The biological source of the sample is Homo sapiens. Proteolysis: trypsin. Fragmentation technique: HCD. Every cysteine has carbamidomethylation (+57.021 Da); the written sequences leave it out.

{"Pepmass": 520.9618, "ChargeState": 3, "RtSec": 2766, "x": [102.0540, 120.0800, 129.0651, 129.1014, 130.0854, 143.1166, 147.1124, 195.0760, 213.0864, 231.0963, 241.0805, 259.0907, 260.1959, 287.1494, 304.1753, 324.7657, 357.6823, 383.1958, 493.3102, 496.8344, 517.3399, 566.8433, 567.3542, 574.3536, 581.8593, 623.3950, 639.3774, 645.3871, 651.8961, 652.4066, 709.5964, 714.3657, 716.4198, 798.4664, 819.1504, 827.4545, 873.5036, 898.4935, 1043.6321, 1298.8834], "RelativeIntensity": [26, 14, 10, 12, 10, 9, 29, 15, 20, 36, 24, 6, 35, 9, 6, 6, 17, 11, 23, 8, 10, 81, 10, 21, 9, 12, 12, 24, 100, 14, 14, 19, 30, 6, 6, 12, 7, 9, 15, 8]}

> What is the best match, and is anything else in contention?
EEGLFRLAAGASVLK
How sure: near certain
Lower-ranked matches: none found

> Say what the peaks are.
a1 (102.0540), imm(F) (120.0800), int AG (129.0651), y1-H2O (129.1014), y1-NH3 (130.0854), y1 (147.1124), a2 (231.0963), b2-H2O (241.0805), b2 (259.0907), y2 (260.1959), int FR (304.1753), b6-H2O++ (357.6823), y10++ (493.3102), y11++ (566.8433), y6 (574.3536), y7 (645.3871), y13++ (651.8961), y8 (716.4198)

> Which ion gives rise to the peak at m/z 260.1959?
Ion: y2. m/z: 260.1959. Corresponds to the last 2 residues (LK), charge 1+.

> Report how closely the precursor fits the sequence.
Calculation gives m/z 520.9630, hence an error of -2.3 ppm.